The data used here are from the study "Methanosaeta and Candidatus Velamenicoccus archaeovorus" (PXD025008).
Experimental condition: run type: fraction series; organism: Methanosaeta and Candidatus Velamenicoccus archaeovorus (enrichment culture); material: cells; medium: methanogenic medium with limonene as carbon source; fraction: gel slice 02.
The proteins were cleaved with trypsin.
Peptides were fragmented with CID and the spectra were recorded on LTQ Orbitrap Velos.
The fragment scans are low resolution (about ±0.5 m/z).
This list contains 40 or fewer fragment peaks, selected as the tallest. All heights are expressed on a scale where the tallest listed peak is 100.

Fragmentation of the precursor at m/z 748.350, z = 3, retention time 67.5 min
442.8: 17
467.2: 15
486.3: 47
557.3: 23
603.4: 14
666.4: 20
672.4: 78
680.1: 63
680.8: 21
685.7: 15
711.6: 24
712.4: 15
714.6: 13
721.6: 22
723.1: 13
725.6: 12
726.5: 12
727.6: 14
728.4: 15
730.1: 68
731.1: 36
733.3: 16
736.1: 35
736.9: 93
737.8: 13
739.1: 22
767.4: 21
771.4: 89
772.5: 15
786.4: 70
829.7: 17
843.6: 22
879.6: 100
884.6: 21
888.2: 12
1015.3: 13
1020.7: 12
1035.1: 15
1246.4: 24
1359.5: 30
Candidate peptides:
1. FGDM(+15.99)PFDM(+15.99)GSEILVDAPLTR (fairly high, 90%)
PTMs: oxidation on M4 and oxidation on M8; Calculated mass: 2242.0286 Da; Matched intensity: 60%; Bond coverage: 9 of 19; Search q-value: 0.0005; Measured neutral mass: 2242.028 Da; Stretches of unproven order: F1-M4, P5-F6, D7-E11, P17-T19
Peak identities: 442.8 = y8++, 467.2 = b4+, 486.3 = y4+, 557.3 = y5+, 672.4 = y6+, 680.1 = b12++, 736.9 = b13++, 767.4 = y14++, 771.4 = y7+, 772.5 = y7+ 13C, 786.4 = b14++, 879.6 = b16++, 884.6 = y8+, 1035.1 = b19++, 1246.4 = b11+, 1359.5 = b12+